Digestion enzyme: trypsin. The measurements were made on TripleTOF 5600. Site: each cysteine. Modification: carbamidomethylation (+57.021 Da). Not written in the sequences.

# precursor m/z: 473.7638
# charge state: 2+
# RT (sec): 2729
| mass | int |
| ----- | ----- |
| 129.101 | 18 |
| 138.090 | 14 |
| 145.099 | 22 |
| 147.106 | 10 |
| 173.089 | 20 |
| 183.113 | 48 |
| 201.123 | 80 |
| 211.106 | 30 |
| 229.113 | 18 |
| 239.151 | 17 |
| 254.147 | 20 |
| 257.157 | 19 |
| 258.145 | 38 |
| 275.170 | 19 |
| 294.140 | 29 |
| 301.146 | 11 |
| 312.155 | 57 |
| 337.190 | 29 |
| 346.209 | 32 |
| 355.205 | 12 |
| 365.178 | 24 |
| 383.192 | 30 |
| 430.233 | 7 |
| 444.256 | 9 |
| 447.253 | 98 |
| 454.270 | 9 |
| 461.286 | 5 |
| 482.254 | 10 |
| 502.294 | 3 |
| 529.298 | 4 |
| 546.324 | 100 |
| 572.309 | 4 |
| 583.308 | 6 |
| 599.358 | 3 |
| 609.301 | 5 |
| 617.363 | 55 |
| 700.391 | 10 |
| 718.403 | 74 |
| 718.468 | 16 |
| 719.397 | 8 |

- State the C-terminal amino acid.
  It is lysine (K).

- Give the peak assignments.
  y2 at 275.170, y3 at 346.209, y4 at 447.253, y5 at 546.324, y6 at 617.363, y7 at 718.403, y1-H2O at 129.101, y2-NH3 at 258.145, y4-NH3 at 430.233, y5-NH3 at 529.298, y6-H2O at 599.358, y7-H2O at 700.391, b2-H2O at 211.106, b3-H2O at 312.155, b4-H2O at 383.192, b5-H2O at 482.254, b6-H2O at 583.308, a2 at 201.123

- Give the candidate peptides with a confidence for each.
  EVTAVTAQK
Estimated confidence: confident, 99%
Lower-ranked matches: -

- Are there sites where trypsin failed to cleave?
  Count: 0.

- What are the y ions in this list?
  y2, y3, y4, y5, y6 and y7.

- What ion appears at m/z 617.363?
  The peak at m/z 617.363 is assigned to y6, which represents the last 6 residues (AVTAQK), charge 1+.